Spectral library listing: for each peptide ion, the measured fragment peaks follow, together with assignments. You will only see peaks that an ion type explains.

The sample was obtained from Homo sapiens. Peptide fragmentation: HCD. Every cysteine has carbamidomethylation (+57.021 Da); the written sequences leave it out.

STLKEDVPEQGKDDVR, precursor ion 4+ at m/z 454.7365
161.093|12% a2
175.120|21% y1
189.089|14% b2
274.189|97% y2
284.163|5% b3-H2O
328.666|4% b6-H2O(2+)
348.511|27% y9(3+)
355.164|5% internal-PEQ
373.172|4% internal-KED
389.216|4% y3
400.209|5% y7-H2O(2+)
400.701|15% y7-NH3(2+)
409.213|16% y7(2+)
464.731|14% y8-H2O(2+)
472.246|4% internal-KEDV
473.736|9% y8(2+)
486.259|13% internal-LKED
504.249|13% y4
505.589|5% y13(3+)
513.756|4% y9-NH3(2+)
522.263|100% y9(2+)
543.290|3% y14(3+)
559.321|3% b5
571.805|3% y10(2+)
629.316|4% y11(2+)
632.337|4% y5
656.324|8% b6-H2O
674.342|70% b6
693.831|9% y12(2+)
773.406|3% b7
799.419|6% y7-H2O
800.398|11% y7-NH3
817.424|15% y7
946.467|10% y8
1043.525|8% y9
Confidence: 99%

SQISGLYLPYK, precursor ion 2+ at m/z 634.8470
101.071|2% Imm-Q
129.102|11% y1-H2O
130.086|6% y1-NH3
136.075|12% Imm-Y
147.112|14% y1
173.128|2% internal-IS-CO
183.149|7% internal-LP-CO
188.103|4% a2
198.086|4% b2-H2O
199.071|8% b2-NH3
201.122|5% internal-IS
211.144|5% internal-LP
216.097|100% b2
233.128|10% internal-PY-CO
240.134|3% internal-ISG-H2O
258.143|10% internal-ISG
261.123|10% internal-PY
277.154|2% internal-LY
310.175|11% y2
311.174|1% b3-H2O
312.154|1% b3-NH3
329.181|5% b3
334.176|4% internal-GLY
371.226|1% internal-ISGL
389.216|1% y3-H2O
407.227|76% y3
421.206|9% internal-SGLY
520.313|11% y4
683.376|4% y5
796.459|1% y6
853.484|9% y7
940.512|19% y8
1053.592|11% y9
Confidence: 99%

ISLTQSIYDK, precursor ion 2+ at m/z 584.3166
129.103|57% y1-H2O
130.086|25% y1-NH3
136.076|71% Imm-Y
147.112|38% y1
173.128|100% a2
201.123|73% b2
262.140|17% y2
296.197|15% b3-H2O
329.180|12% internal-QSI
425.206|85% y3
625.318|73% y5
736.356|45% y6-NH3
753.375|21% y6
854.420|93% y7
1054.531|52% y9
Confidence: 99%

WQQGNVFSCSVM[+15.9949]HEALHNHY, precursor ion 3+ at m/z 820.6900
110.071|28% Imm-H
120.081|6% Imm-F
133.043|4% Imm-C(cam)
136.076|7% Imm-Y
159.091|100% Imm-W
172.071|3% internal-GN
182.081|7% y1
186.088|5% internal-QG
252.109|9% internal-HN
257.124|4% internal-QQ
271.140|5% internal-GNV
287.149|7% a2
298.118|45% b2-NH3
300.129|6% internal-QGN
315.144|34% b2
319.139|24% y2
399.196|4% internal-QGNV
416.156|5% y3-NH3
433.181|12% y3
443.204|5% b3
553.217|3% y4-NH3
570.242|11% y4
597.243|3% b5-NH3
683.323|6% y5
696.307|3% b6-NH3
754.361|9% y6
768.830|4% y13-CH4SO(2+)
800.834|7% y13(2+)
801.336|8% y13(2+)+i
842.370|8% y14-CH4SO(2+)
865.859|5% y14-NH3(2+)
874.368|13% y14(2+)
883.402|5% y7
923.900|4% y15(2+)
977.433|5% y17-CH4SO(2+)
1000.425|3% y17-H2O(2+)
1009.437|9% y17(2+)
1020.464|9% y8
1064.460|4% y18-H2O(2+)
1064.954|10% y18-NH3(2+)
1073.469|3% y18(2+)
1128.985|7% y19-NH3(2+)
1167.492|6% y9
1536.668|4% y13-CH4SO
1600.657|4% y13
1747.741|3% y14
Confidence: 99%

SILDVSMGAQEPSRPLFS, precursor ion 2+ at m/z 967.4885
101.071|7% Imm-Q
120.081|36% Imm-F
173.129|59% a2
183.150|14% internal-PL-CO
187.107|7% internal-VS
201.124|70% b2
211.144|14% internal-PL
227.175|7% internal-IL
229.119|11% internal-LD
253.117|6% y2
314.208|12% b3
328.185|7% internal-LDV
342.201|8% internal-ILD
411.225|11% b4-H2O
415.219|12% internal-LDVS
429.235|50% b4
463.256|11% y4
500.306|10% a5
510.289|9% b5-H2O
528.300|10% b5
597.320|9% b6-H2O
615.332|8% b6
728.364|7% b7-H2O
803.443|100% y7
874.429|8% b9
932.486|32% y8
1060.544|33% y9
1131.585|23% y10
1171.566|7% y11-NH3
1188.604|93% y11
1319.646|42% y12
1389.647|6% y13-NH3
1406.673|87% y13
1471.727|16% b14
1505.743|16% y14
1620.774|14% y15
Confidence: 99%

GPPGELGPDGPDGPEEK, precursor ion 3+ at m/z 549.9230
127.087|71% a2
129.103|37% y1-H2O
147.113|28% y1
155.082|75% b2
213.087|14% internal-PD
252.135|10% b3
270.110|39% internal-GPD
276.156|26% y2
284.123|9% internal-PGE
327.131|11% internal-GPDG
381.178|24% internal-PPGE
383.193|9% internal-LGPD
386.182|100% y7(2+)
397.211|9% internal-PGEL
414.693|62% y8(2+)
438.199|59% b5
502.255|30% y4
511.726|38% y10-H2O(2+)
520.733|71% y10(2+)
539.215|10% internal-PDGPDG
540.236|80% y11-H2O(2+)
559.275|82% y5
590.292|10% b7-H2O
608.305|67% b7
674.298|58% y6
738.339|87% y15-H2O(2+)
747.345|89% y15(2+)
771.353|69% y7
820.383|39% b9
828.376|47% y8
859.407|11% b10-H2O
877.407|40% b10
925.400|10% y9-H2O
943.406|30% y9
1040.454|13% y10
Confidence: 99%